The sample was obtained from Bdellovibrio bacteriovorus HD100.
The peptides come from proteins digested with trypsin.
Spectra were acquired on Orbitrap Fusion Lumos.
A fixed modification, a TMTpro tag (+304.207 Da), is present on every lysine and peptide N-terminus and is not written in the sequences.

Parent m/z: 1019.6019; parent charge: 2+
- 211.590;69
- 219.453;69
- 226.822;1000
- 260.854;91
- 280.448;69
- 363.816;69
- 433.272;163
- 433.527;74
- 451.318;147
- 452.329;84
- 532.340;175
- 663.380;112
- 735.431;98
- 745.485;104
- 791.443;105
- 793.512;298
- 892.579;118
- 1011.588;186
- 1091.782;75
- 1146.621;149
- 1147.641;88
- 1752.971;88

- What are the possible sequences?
  QVMQQQVVTLQK
Assignment confidence: almost certain
Could also be: nothing close

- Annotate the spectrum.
  b1 at 433.27, y1 at 451.32, b2 at 532.34, b3 at 663.38, b4 at 791.44, y4 at 793.51, y5 at 892.58, b7 at 1146.62

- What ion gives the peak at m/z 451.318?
  You are looking at y1 at m/z 451.318, which corresponds to the last residue (K), charge 1+.

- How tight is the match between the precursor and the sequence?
  Theoretical m/z 1019.6024; mass error -0.5 ppm.